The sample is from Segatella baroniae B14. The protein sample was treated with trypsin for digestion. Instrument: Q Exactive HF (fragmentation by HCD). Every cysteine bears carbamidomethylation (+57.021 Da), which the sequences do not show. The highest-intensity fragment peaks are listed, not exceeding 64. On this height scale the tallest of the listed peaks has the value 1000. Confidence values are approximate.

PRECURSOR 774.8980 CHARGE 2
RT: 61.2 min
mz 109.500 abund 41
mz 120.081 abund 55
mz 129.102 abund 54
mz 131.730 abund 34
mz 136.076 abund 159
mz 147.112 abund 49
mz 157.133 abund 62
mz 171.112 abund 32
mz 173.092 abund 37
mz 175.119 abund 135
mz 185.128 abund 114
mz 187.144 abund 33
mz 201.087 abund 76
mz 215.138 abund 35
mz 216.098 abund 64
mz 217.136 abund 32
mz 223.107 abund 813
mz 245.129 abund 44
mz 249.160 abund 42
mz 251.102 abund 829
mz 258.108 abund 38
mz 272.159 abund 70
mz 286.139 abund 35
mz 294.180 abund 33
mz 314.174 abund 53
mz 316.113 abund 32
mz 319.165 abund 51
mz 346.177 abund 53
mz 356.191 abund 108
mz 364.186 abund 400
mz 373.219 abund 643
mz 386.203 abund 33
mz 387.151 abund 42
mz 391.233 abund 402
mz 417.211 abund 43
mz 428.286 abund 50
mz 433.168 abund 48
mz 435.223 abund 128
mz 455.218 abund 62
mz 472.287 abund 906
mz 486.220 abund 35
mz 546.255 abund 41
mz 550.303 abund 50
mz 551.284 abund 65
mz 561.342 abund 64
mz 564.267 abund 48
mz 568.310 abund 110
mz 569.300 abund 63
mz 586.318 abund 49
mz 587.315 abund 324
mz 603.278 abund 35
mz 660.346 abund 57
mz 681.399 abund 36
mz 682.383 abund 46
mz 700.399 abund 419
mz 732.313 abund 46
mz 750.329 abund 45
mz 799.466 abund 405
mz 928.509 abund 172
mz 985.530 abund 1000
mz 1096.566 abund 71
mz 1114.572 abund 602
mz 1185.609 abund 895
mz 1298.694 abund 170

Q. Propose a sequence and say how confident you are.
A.
  SYIAEGEVLDVPTR (prob. 0.99)

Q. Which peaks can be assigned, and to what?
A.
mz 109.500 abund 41 ?
mz 120.081 abund 55 ?
mz 129.102 abund 54 ?
mz 131.730 abund 34 ?
mz 136.076 abund 159 Imm-Y
mz 147.112 abund 49 ?
mz 157.133 abund 62 int IA-CO
mz 171.112 abund 32 ?
mz 173.092 abund 37 int AE-CO
mz 175.119 abund 135 y(1)
mz 185.128 abund 114 int IA
mz 187.144 abund 33 ?
mz 201.087 abund 76 int AE
mz 215.138 abund 35 ?
mz 216.098 abund 64 ?
mz 217.136 abund 32 ?
mz 223.107 abund 813 a(2)
mz 245.129 abund 44 ?
mz 249.160 abund 42 ?
mz 251.102 abund 829 b(2)
mz 258.108 abund 38 int AEG
mz 272.159 abund 70 ?
mz 286.139 abund 35 int GEV
mz 294.180 abund 33 ?
mz 314.174 abund 53 ?
mz 316.113 abund 32 int EGE
mz 319.165 abund 51 ?
mz 346.177 abund 53 b(3)-H2O
mz 356.191 abund 108 y(3)-NH3
mz 364.186 abund 400 b(3)
mz 373.219 abund 643 y(3)
mz 386.203 abund 33 ?
mz 387.151 abund 42 int AEGE
mz 391.233 abund 402 y(7)-H2O++
mz 417.211 abund 43 b(4)-H2O
mz 428.286 abund 50 ?
mz 433.168 abund 48 ?
mz 435.223 abund 128 b(4)
mz 455.218 abund 62 ?
mz 472.287 abund 906 y(4)
mz 486.220 abund 35 ?
mz 546.255 abund 41 b(5)-H2O
mz 550.303 abund 50 ?
mz 551.284 abund 65 ?
mz 561.342 abund 64 ?
mz 564.267 abund 48 b(5)
mz 568.310 abund 110 ?
mz 569.300 abund 63 y(5)-H2O
mz 586.318 abund 49 ?
mz 587.315 abund 324 y(5)
mz 603.278 abund 35 b(6)-H2O
mz 660.346 abund 57 ?
mz 681.399 abund 36 ?
mz 682.383 abund 46 y(6)-H2O
mz 700.399 abund 419 y(6)
mz 732.313 abund 46 b(7)-H2O
mz 750.329 abund 45 b(7)
mz 799.466 abund 405 y(7)
mz 928.509 abund 172 y(8)
mz 985.530 abund 1000 y(9)
mz 1096.566 abund 71 y(10)-H2O
mz 1114.572 abund 602 y(10)
mz 1185.609 abund 895 y(11)
mz 1298.694 abund 170 y(12)

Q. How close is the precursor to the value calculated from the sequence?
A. The calculated m/z equals 774.8988; accordingly, the error equals -1.1 ppm.